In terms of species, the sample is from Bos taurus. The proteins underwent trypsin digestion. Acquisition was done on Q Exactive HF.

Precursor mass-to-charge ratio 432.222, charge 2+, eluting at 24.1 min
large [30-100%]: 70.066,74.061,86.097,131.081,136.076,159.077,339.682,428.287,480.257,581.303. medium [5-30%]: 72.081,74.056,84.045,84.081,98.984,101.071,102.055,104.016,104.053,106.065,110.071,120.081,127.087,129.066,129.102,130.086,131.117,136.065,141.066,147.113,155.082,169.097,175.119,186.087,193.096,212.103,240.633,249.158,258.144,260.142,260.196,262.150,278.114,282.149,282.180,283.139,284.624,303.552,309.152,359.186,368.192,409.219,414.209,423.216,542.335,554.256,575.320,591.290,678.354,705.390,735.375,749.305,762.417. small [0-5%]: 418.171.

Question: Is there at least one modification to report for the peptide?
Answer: Negative.

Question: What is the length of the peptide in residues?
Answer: The peptide has 9 residues.

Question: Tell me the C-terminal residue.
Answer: Arginine (R).

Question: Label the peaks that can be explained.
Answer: 175.119 [y1], 262.150 [y2], 409.219 [y3], 480.257 [y4], 240.633 [y4(2+)], 581.303 [y5], 678.354 [y6], 339.682 [y6(2+)], 735.375 [y7], 368.192 [y7(2+)], 129.066 [b2], 186.087 [b3], 283.139 [b4], 282.149 [y5-18(2+)], 359.186 [y7-18(2+)], 101.071 [a2], 423.216 [precursor-18(2+)], 70.066 [imm(P)], 74.061 [imm(T)], 120.081 [imm(F)]

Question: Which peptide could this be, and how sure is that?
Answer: GAGPTAFSR 0.99

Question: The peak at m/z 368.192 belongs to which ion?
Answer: The signal at m/z 368.192 corresponds to y7(2+), namely the last 7 residues (GPTAFSR), charge 2+.

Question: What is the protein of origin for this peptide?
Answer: Selenoprotein O (SELENOO, G3X686), residues 182 to 190.

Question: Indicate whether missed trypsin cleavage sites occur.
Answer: There are none.

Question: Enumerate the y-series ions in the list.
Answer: y1, y2, y3, y4, y5, y6 and y7.